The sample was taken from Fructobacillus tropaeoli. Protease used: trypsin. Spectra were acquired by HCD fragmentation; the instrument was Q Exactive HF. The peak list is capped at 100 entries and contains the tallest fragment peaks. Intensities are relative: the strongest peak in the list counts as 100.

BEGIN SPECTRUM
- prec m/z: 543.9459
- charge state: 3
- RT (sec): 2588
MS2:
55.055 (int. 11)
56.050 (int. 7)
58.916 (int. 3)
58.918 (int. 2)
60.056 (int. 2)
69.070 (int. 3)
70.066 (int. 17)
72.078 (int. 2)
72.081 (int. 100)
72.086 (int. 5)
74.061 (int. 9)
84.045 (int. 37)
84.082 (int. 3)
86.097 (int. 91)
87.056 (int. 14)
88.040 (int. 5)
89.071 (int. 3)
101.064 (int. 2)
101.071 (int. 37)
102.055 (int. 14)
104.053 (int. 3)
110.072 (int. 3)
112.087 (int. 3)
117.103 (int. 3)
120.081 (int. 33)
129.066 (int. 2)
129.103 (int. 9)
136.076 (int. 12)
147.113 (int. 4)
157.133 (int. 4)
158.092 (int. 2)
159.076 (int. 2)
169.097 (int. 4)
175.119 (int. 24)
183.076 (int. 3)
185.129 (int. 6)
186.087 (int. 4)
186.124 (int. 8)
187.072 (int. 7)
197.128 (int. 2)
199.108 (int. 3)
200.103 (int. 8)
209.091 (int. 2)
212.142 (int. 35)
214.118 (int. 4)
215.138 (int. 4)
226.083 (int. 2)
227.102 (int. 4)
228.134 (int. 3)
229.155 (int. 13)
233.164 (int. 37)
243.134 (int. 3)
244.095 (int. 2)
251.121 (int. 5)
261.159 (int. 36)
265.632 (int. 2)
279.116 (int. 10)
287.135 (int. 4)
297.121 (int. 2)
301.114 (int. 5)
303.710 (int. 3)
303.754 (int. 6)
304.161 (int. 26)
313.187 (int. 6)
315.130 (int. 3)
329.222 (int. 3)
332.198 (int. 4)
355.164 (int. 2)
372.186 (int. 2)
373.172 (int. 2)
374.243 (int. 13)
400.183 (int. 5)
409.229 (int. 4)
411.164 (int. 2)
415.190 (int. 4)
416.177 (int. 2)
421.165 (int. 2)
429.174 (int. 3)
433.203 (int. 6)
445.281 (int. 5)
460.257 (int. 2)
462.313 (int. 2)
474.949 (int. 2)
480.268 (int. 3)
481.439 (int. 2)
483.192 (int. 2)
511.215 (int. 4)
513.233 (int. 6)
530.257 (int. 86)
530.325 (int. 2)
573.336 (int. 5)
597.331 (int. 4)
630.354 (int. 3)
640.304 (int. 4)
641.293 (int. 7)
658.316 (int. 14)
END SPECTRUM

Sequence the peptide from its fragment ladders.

The precursor sits at m/z 543.9459 with charge 3+, so the neutral mass is 1628.816 Da.

y series, read from the C-terminus, starting from water plus a proton (19.018):
y1 175.119: +156.101 = R
y2 304.161: +129.042 = E
y3 433.203: +129.042 = E
y4 530.257: +97.054 = P
y5 658.316: +128.059 = Q
Step from the last y ion to MH+: 971.51 = an unassigned stretch

b series read N-terminus first; origin at a proton (1.007):
b2 261.159: +260.152 = a gap that may be F + L/I (this step gives no order)
b3 374.243: +113.084 = L/I
b4 445.281: +71.038 = A
b5 573.336: +128.055 = Q
b6 630.354: +57.018 = G

From b 630.354, y 658.316 and the neutral mass: 342.16 = an unassigned stretch

Result: <gap 260.152>LAQG<gap 342.16>QPEER, incomplete where a mass is shown. Any L could be I.

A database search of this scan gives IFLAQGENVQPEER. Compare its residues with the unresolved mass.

IF accounts for the 260.152 gap (calc. 260.152).
ENV accounts for the 342.16 gap (calc. 342.154).
The peptide's calculated mass is 1628.816 Da.

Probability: 0.99
Fragment matches: Imm-V = 72.081 | Imm-L/I = 86.097 | y4 = 530.257 | a2 = 233.164 | Imm-E-H2O = 84.045 | Imm-Q = 101.071 | b2 = 261.159 | Imm-F = 120.081 | y2 = 304.161 | y1 = 175.119 | Imm-P = 70.066 | Imm-E = 102.055 | Imm-N = 87.056 | y5 = 658.316 | b3 = 374.243 | int NV-CO = 186.124 | int AQ = 200.103 | y5-NH3 = 641.293 | int GE = 187.072 | y3 = 433.203 | int LA = 185.129 | int LAQ = 313.187 | y4-NH3 = 513.233 | b4 = 445.281 | int GENV = 400.183 | b5 = 573.336 | int GEN = 301.114 | int LA-CO = 157.133 | y5-H2O = 640.304 | y3-H2O = 415.190 | int PE = 227.102 | y2-NH3 = 287.135 | int FLA = 332.198 | int QG = 186.087 | int NV = 214.118 | int PE-CO = 199.108 | Imm-R-NH3 = 112.087 | b6 = 630.354 | int QGE = 315.130 | int QGEN = 429.174 | int VQ = 228.134 | int PE-H2O = 209.091 | int FLAQ = 460.257 | y3-NH3 = 416.177 | int GE-CO = 159.076 | int QGE-H2O = 297.121 | y1-NH3 = 158.092 | int EN-H2O = 226.083 | int EN = 244.095 | y4++ = 265.632